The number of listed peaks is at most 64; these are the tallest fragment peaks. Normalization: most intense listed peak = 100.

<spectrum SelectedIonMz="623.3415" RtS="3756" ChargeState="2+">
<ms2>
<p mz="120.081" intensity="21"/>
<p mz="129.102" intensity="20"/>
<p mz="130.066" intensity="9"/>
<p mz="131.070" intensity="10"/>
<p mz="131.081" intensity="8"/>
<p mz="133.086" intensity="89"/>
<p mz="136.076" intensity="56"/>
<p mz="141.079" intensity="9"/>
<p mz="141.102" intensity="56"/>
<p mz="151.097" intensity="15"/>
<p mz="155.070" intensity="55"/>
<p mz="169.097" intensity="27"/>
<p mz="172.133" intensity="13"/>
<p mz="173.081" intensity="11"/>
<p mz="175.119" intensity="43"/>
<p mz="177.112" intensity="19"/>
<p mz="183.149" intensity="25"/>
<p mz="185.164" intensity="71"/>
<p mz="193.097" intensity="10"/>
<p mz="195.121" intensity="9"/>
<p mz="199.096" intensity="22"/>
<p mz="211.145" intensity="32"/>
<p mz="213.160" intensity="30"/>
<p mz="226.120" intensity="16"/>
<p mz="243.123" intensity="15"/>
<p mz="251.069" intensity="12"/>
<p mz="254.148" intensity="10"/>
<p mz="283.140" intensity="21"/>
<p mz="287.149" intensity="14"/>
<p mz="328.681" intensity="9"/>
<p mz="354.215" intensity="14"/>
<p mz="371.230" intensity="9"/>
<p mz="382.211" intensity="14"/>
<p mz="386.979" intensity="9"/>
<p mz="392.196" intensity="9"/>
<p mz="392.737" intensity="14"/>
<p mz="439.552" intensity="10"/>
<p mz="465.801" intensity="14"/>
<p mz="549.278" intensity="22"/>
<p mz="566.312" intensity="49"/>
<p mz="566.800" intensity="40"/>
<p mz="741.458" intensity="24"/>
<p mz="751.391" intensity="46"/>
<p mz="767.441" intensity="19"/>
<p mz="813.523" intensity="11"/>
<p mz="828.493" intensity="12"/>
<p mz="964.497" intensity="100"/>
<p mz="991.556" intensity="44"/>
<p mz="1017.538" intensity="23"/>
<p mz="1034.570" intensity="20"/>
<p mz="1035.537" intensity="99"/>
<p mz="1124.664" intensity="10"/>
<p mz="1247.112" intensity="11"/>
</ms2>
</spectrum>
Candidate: LPAGGVGQPFFR (confidence 0.99)
PTMs: none | Chemical formula: C59H88N16O14 | Share of listed intensity explained: 39% | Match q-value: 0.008 | From protein: guanylate cyclase (PTSG_00667, F2TX50) | Measured neutral mass: 1244.668 Da
Peak assignments:
y1	175.119
y4	566.312
y6	751.391
y9	964.497
y10	1035.537
y11(2+)	566.800
b2	211.145
y4-NH3	549.278
a2	183.149
int. PAG	226.120
int. GQP	283.140
int. VGQP	382.211
int. PFF	392.196
imm(F)	120.081

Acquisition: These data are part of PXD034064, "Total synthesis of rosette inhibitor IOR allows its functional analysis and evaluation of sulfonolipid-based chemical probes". Proteolytic enzyme: trypsin.